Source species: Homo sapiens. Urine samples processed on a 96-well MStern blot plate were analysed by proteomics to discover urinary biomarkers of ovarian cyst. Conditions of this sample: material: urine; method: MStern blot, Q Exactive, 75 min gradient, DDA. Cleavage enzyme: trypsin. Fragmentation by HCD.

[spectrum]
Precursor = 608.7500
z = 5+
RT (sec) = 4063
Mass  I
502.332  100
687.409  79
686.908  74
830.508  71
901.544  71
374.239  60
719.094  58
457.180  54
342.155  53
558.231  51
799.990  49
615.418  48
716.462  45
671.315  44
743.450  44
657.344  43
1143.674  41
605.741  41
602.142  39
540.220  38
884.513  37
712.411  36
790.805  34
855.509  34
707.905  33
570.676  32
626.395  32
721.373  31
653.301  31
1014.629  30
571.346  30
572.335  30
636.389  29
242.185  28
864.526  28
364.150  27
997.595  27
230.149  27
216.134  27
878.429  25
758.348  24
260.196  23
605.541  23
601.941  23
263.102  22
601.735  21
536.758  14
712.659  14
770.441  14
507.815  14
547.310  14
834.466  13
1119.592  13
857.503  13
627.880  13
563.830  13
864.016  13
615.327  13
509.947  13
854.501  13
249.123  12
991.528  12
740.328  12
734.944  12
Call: GHFDTLSKGELKQLLTKELANTIKNIK
Estimated probability: 0.99
Formula: C136H231N37O41
Monoisotopic mass: 3038.7128 Da
Precursor error: +0.3 ppm
Share of listed intensity explained: 72%
Organism: Homo sapiens
Explained peaks: 260.20 = y2, 374.24 = y3, 502.33 = y4, 615.42 = y5, 716.46 = y6, 830.51 = y7, 901.54 = y8, 1014.63 = y9, 507.82 = y9++, 1143.67 = y10, 572.34 = y10++, 636.39 = y11++, 686.91 = y12++, 743.45 = y13++, 799.99 = y14++, 864.02 = y15++, 342.16 = b3, 457.18 = b4, 558.23 = b5, 671.32 = b6, 758.35 = b7, 536.76 = b10++, 657.34 = b12++, 721.37 = b13++, 834.47 = b15++, 242.19 = y2-H2O, 884.51 = y8-NH3, 997.60 = y9-NH3, 563.83 = y10-NH3++, 627.88 = y11-NH3++, 734.94 = y13-NH3++, 855.51 = y15-NH3++, 540.22 = b5-H2O, 653.30 = b6-H2O, 740.33 = b7-H2O, 216.13 = internal SK, 230.15 = internal TK, 263.10 = internal FD, 364.15 = internal FDT, 687.41 = y12++ M+1